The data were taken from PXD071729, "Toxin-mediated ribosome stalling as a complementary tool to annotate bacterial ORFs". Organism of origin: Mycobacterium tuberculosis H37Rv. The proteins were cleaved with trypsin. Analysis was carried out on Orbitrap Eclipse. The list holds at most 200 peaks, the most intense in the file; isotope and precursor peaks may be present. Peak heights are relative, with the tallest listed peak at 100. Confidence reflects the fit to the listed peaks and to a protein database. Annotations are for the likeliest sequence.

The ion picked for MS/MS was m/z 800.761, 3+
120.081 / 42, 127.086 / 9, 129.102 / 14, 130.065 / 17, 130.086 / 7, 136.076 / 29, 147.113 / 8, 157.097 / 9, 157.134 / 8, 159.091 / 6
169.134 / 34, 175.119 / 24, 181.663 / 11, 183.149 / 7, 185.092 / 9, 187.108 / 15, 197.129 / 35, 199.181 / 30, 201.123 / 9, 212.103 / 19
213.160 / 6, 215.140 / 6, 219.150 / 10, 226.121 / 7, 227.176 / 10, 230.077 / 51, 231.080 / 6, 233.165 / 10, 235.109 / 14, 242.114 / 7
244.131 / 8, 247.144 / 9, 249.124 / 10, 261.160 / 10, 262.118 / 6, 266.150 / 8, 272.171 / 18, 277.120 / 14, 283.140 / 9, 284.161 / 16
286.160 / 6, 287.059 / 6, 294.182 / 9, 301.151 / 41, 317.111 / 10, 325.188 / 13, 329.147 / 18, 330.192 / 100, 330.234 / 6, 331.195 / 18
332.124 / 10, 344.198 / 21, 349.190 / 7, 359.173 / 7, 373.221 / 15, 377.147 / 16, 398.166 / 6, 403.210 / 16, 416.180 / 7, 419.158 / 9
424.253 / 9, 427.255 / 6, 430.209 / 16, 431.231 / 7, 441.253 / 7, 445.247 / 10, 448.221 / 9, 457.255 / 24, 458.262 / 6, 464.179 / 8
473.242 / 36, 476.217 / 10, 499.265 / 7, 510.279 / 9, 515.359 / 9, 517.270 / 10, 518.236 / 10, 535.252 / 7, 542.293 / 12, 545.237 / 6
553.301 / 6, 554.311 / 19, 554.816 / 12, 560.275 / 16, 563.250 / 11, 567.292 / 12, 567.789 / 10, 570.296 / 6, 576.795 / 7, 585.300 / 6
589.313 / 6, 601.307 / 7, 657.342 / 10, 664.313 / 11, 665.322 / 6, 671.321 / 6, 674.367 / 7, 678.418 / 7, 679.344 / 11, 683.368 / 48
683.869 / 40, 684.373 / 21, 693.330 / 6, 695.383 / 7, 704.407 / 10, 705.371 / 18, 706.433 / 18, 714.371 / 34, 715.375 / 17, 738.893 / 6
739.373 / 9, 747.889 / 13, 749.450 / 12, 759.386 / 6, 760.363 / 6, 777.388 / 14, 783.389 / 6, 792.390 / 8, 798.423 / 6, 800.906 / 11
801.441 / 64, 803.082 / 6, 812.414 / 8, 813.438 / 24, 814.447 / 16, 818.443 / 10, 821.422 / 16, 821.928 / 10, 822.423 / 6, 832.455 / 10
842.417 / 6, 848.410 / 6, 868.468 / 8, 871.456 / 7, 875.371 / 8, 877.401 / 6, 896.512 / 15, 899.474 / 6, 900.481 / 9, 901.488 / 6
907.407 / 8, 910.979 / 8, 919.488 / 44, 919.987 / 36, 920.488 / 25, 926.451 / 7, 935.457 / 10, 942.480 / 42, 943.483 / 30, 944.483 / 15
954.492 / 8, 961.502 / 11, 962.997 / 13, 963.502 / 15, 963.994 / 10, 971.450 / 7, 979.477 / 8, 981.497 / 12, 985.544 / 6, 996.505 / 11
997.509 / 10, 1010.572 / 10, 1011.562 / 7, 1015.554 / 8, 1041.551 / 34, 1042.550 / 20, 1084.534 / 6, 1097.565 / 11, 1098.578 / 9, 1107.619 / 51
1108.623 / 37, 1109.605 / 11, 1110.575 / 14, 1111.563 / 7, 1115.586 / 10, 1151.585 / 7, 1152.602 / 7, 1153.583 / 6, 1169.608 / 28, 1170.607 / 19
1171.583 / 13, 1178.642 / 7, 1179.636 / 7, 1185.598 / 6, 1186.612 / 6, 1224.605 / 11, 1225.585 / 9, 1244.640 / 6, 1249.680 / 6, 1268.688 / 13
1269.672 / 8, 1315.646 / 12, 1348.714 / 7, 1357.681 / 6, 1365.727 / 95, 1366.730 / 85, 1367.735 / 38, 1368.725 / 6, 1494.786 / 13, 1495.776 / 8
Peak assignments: immonium F = 120.081, y1-18 = 129.102, y1-17 = 130.086, immonium Y = 136.076, y1 = 147.113, a2 = 199.181, y2-17 = 201.123, b2 = 227.176, y5 = 515.359, y10^2 = 554.311, y10^2 13C = 554.816, b10-18^2 = 567.292, b10-18^2 13C = 567.789, y6 = 678.418, y7 = 749.450, y15-17^2 = 783.389, b7 = 818.443, y8 = 896.512, b8 = 919.488, b8 13C = 920.488, y9 = 1010.572, y10 = 1107.619, y10 13C = 1108.623, b10 = 1151.585, y11 = 1178.642, y11 13C = 1179.636, y12 = 1249.680
Call: LIDKYQGTMTAAPNFAYALLAK
Estimated probability: 90%
Modifications: none | Molecular formula: C111H174N26O31S | Calculated mass: 2399.2559 Da | Explained intensity: 16% | Bonds covered: 12 of 21 | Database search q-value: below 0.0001 | Protein match: Putative ligase Rv1013 (pks16, O05598) | Species: Mycobacterium tuberculosis | Neutral mass: 2399.261 Da | Order not fixed by the main ion series: D3-G7, M9-T10, A18-A21
Looks chimeric with: GGDVFSPVFEPVQVEVGFHTPR (3+), giving y1 = 175.119, b3 = 230.077, y2 = 272.171, b4 = 329.147, y3 = 373.221, b5 = 476.217, y4 = 510.279, b6 = 563.250, y5 = 657.342, y6 = 714.371, y7 = 813.438, y8 = 942.480, y9 = 1041.551, y10 = 1169.608, y12 = 1365.727